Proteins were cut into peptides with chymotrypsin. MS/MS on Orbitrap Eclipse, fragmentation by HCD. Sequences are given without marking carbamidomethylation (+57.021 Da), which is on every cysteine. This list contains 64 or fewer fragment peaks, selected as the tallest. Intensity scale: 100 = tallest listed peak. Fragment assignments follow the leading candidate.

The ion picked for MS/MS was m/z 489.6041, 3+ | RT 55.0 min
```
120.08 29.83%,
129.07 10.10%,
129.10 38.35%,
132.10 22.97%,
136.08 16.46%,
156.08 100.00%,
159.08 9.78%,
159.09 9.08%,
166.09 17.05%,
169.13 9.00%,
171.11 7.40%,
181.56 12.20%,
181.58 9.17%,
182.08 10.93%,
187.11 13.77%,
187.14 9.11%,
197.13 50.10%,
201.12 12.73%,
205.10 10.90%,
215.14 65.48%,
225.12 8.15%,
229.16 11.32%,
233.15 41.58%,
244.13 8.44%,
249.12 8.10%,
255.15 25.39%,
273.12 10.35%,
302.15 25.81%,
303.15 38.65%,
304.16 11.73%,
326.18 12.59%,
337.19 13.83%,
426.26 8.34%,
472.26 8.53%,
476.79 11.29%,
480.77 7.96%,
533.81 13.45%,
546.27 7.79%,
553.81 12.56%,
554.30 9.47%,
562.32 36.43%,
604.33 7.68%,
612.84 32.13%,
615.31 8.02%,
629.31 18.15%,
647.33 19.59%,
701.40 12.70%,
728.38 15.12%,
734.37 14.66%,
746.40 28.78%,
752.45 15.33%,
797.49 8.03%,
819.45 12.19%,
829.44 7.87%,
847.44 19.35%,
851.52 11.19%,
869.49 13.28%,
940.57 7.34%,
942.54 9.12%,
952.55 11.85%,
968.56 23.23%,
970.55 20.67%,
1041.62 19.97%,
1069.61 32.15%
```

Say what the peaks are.
156.08 y1 +H, 255.15 y2 +V, 752.45 y6, 851.52 y7 +V, 426.26 y7^2, 952.55 y8 +T, 476.79 y8^2, 533.81 y9^2 +N, 562.32 y10^2 +G, 612.84 y11^2 +T, 553.81 y10-NH3^2, 604.33 y11-NH3^2, 225.12 b2-H2O, 326.18 b3-H2O, 215.14 a2, 273.12 internal TGN

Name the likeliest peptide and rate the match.
EITGNTVERIVVH, confident

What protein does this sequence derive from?
Rho guanine nucleotide exchange factor 6 (ARHGEF6, Q15052), residues 517 to 529.